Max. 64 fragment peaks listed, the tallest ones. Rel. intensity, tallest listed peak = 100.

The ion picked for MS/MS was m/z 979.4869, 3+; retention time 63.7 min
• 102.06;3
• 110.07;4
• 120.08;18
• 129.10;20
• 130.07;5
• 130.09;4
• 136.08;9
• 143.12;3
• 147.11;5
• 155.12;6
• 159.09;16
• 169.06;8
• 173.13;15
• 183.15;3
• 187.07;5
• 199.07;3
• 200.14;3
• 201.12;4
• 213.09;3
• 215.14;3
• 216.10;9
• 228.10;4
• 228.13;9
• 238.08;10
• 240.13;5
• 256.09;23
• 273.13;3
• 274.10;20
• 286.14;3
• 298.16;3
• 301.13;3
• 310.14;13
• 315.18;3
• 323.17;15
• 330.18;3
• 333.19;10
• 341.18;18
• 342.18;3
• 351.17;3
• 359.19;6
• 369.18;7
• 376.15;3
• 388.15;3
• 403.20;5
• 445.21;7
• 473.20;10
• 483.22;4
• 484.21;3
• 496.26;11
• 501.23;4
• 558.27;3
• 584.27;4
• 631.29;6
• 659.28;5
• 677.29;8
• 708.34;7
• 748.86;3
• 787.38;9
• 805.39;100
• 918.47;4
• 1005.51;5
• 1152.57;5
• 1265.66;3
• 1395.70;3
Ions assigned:
147.11  y1
333.19  y2
496.26  y3
708.34  y5
805.39  y6
403.20  y6²⁺
918.47  y7
1005.51  y8
1152.57  y9
1265.66  y10
187.07  b2
274.10  b3
501.23  b5
129.10  y1-H2O
130.09  y1-NH3
315.18  y2-H2O
787.38  y6-H2O
169.06  b2-H2O
256.09  b3-H2O
369.18  b4-H2O
483.22  b5-H2O
484.21  b5-NH3
584.27  b6-H2O
102.06  a1
173.13  internal SI-CO
200.14  internal IN-CO
201.12  internal SI
213.09  internal PD
216.10  internal NT
228.13  internal IN
273.13  internal NW-CO
286.14  internal DGL
301.13  internal NW
310.14  internal PPD
376.15  internal PDY
388.15  internal NTDG
473.20  internal PPDY
558.27  internal NWKE
659.28  internal PPDYW
120.08  immonium F
136.08  immonium Y
159.09  immonium W
Sequence: EGSINTDGLNINWKELFSIPPDYWK
Est. probability: 99%
Formula: C136H198N32O41 | Precursor error: -0.1 ppm | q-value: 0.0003 | Neutral mass: 2935.439 Da | Residues whose order the peaks leave open: E1-G2, I4-N5, T6-E15, P21-D22

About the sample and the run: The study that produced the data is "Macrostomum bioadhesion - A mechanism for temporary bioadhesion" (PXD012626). The sample was obtained from Macrostomum lignano. Conditions of this sample: strain: DV1. Digestion was done with trypsin. How were the spectra acquired? On Q Exactive, using HCD.